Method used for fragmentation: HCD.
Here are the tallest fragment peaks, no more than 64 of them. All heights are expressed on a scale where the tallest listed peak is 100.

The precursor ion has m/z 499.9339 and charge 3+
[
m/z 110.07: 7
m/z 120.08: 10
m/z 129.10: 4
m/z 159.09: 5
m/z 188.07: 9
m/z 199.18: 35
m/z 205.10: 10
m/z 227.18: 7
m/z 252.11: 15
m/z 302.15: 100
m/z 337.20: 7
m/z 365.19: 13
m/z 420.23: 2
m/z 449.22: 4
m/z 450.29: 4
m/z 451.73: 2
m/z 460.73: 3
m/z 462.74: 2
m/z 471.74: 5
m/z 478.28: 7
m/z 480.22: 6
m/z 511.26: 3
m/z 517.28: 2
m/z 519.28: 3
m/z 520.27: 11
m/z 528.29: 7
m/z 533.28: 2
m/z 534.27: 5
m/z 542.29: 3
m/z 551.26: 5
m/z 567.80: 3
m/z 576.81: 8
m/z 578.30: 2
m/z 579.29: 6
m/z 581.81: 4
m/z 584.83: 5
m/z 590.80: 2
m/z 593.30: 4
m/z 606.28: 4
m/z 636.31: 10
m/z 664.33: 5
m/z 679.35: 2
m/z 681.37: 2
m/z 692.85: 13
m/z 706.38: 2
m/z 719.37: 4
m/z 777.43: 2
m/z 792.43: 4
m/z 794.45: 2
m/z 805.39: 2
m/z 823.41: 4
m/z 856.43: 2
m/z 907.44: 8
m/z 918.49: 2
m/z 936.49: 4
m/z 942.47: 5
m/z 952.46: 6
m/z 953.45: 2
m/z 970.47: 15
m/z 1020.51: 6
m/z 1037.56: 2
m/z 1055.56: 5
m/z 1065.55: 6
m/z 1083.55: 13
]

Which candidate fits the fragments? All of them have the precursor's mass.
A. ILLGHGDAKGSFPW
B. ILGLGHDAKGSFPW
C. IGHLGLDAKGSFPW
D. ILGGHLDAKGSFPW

Best fit: D
Matches among the b and y ions: 10 for A, 10 for B, 10 for C and 12 for D.

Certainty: 99%
Assignments: 302.15 y2, 199.18 a2, 252.11 GGH internal, 692.85 y13^2, 365.19 LGGH internal, 120.08 immonium F, 636.31 y12^2, 205.10 y1, 907.44 y8, 478.28 b5, 227.18 b2, 110.07 immonium H, 1020.51 y9, 579.29 y10^2, 159.09 immonium W, 450.29 a5, 449.22 y3, 706.38 b7, 777.43 b8